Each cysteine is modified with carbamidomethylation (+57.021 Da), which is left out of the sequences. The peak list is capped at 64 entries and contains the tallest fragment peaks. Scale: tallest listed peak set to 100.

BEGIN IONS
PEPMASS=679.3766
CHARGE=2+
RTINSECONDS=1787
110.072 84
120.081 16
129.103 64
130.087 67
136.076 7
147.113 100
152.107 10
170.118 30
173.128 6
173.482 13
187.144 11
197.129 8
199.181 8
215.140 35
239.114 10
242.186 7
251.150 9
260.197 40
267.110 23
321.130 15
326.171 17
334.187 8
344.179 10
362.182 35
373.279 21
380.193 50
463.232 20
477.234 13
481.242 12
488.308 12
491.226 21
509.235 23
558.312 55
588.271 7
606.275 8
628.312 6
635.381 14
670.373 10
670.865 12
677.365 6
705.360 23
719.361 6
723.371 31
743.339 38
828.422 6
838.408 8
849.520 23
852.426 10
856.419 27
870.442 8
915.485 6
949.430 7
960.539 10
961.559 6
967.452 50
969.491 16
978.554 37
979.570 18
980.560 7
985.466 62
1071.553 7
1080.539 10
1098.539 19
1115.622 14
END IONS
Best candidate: ELHEK(+86.04)FDLLK [very likely]
PTMs: hydroxyisobutyrylation on K5 | Chemical formula: C63H100N14O19 | Theoretical neutral mass: 1356.7289 Da | Matched intensity: 76% | Cleavages seen: 8 of 9 | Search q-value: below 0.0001 | Source protein: Septin-11 (Septin11, Q8C1B7) | Residues: 362-371 | Protein's organism: Mus musculus | Observed mass: 1356.739 Da | Order not fixed by the main ion series: E1-L2
Peak assignments:
imm. H: 110.072
imm. F: 120.081
y1-H2O: 129.103
y1-NH3: 130.087
y1: 147.113
a2: 215.140
internal HE-CO: 239.114
y2-H2O: 242.186
internal LH: 251.150
y2: 260.197
internal HE: 267.110
b5²⁺: 362.182
y3: 373.279
b3: 380.193
internal K(+86.04)FD: 477.234
a4: 481.242
y4: 488.308
b4-H2O: 491.226
b4: 509.235
y8²⁺: 558.312
internal EK(+86.04)FD: 606.275
internal HEK(+86.04)F: 628.312
y5: 635.381
prec-H2O²⁺: 670.373
prec-NH3²⁺: 670.865
b5-H2O: 705.360
b5: 723.371
y6: 849.520
b6-H2O: 852.426
b6: 870.442
y7-H2O: 960.539
b7-H2O: 967.452
y7: 978.554
b7: 985.466
b8-H2O: 1080.539
b8: 1098.539
y8: 1115.622

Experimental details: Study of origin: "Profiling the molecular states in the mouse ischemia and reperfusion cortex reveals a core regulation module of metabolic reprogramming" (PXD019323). Source species: Mus musculus. Proteolysis: trypsin. These are HCD spectra acquired on Q Exactive Plus.